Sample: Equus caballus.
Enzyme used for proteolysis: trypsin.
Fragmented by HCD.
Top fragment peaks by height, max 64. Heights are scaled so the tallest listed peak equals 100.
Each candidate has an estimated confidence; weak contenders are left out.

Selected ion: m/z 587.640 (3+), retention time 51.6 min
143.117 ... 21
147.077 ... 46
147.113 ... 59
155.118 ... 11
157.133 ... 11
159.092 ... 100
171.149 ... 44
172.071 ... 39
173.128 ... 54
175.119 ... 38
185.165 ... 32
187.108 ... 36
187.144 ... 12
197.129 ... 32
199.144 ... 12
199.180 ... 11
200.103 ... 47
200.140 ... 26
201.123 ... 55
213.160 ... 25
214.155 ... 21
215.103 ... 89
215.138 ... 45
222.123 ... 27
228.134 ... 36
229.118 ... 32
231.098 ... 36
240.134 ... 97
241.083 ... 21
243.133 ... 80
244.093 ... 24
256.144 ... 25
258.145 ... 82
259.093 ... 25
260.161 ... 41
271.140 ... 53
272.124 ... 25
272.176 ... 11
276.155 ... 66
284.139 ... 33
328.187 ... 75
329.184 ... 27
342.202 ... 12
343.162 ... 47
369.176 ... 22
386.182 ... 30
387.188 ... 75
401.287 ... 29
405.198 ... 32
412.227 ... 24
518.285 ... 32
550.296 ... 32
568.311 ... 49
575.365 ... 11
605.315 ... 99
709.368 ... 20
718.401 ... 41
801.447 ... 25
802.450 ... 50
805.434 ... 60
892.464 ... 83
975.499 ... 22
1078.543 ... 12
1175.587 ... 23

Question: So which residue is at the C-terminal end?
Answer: Residue: lysine (K).

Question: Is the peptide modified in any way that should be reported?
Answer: The answer is no.

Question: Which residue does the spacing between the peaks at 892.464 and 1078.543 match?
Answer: gap=186.079; residue=tryptophan (W); residue mass=186.079

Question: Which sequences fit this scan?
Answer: EKEKAPWSSLSIEEK [0.99]

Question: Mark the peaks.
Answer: 147.113 = y1; 276.155 = y2; 405.198 = y3; 518.285 = y4; 605.315 = y5; 718.401 = y6; 805.434 = y7; 892.464 = y8; 1078.543 = y9; 1175.587 = y10; 258.145 = b2; 387.188 = b3; 240.134 = b2-18; 369.176 = b3-18; 568.311 = b5-18; 329.184 = EKA internal; 159.092 = Imm-W

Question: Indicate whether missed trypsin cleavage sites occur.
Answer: The chain stayed uncut after K2 and K4, which makes 2.

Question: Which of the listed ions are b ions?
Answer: b2 and b3.

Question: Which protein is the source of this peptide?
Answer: Cytochrome c oxidase subunit 4 isoform 1, mitochondrial (COX4I1, F6ZKC8), residues 220 to 234.